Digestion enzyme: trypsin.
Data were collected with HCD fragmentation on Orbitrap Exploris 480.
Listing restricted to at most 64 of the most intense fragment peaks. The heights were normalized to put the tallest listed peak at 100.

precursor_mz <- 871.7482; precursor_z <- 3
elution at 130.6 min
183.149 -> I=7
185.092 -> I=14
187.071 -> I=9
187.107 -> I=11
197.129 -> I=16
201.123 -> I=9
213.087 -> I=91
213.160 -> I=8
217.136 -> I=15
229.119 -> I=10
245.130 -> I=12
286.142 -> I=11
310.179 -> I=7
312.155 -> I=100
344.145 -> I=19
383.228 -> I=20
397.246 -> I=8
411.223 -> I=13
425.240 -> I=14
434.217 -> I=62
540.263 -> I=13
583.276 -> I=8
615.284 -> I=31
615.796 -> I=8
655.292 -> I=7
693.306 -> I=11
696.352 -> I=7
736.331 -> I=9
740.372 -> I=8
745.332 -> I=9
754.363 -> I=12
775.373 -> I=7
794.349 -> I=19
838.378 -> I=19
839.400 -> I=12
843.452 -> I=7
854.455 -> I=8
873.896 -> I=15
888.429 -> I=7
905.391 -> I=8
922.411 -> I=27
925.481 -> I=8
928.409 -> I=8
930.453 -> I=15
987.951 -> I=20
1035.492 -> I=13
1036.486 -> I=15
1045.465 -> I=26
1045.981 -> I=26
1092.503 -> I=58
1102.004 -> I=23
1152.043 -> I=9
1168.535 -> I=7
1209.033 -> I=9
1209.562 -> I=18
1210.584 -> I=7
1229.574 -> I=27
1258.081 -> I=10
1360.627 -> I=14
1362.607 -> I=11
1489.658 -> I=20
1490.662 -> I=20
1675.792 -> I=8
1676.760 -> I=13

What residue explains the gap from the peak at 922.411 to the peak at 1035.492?
Spacing 113.081 -> leucine or isoleucine (L/I), residue mass 113.084.

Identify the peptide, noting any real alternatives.
VPDVLDDLASVEMHGIQTSGN[Deamidated]C[Carbamidomethyl]VR
Estimated probability: 98%

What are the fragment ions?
[(434.217, "y(3) +C[Carbamidomethyl]VR"), (693.306, "y(6) +SGN[Deamidated]"), (794.349, "y(7) +T"), (922.411, "y(8) +Q"), (1035.492, "y(9) +I"), (1092.503, "y(10) +G"), (1229.574, "y(11) +H"), (615.284, "y(11)++"), (1360.627, "y(12) +M"), (1489.658, "y(13) +E"), (745.332, "y(13)++"), (838.378, "y(15)++ +SV"), (873.896, "y(16)++ +A"), (930.453, "y(17)++ +L"), (987.951, "y(18)++ +D"), (1045.465, "y(19)++ +D"), (1102.004, "y(20)++ +L"), (1209.033, "y(22)++ +DV"), (197.129, "b(2) +VP"), (312.155, "b(3) +D"), (411.223, "b(4) +V"), (754.363, "b(7) +LDD"), (905.391, "y(8)-NH3"), (736.331, "y(13)-H2O++"), (383.228, "a(4)"), (185.092, "int. PD-CO"), (187.107, "int. SV"), (201.123, "int. LD-CO"), (213.087, "int. PD"), (213.160, "int. VL"), (229.119, "int. LD"), (344.145, "int. LDD"), (425.240, "int. PDVL"), (540.263, "int. PDVLD"), (655.292, "int. PDVLDD"), (1490.662, "y(13) 13C")]